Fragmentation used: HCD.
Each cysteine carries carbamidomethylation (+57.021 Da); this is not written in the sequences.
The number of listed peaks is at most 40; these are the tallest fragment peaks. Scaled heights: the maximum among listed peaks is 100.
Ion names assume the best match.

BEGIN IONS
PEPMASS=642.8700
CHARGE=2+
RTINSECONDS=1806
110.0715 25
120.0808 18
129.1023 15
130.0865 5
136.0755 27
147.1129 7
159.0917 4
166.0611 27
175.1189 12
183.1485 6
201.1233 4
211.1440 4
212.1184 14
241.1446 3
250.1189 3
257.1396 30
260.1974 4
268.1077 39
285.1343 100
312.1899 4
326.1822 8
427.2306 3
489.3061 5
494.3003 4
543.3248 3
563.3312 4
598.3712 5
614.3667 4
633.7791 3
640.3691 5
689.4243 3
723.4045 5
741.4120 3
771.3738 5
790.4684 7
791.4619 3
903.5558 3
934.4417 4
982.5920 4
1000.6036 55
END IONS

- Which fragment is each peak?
  110.07: imm H
120.08: imm F
129.10: y1-H2O+
130.09: y1-NH3+
147.11: y1+
183.15: int. PL-CO
201.12: int. SL
211.14: int. PL
257.14: a2+
260.20: y2+
285.13: b2+
312.19: int. PLT
489.31: y4+
640.37: int. PLTSLQ
689.42: y6+
790.47: y7+
903.56: y8+
982.59: y9-H2O+
1000.60: y9+

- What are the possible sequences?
  FHPLTSLQTLK (0.99)

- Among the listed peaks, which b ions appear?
  b2.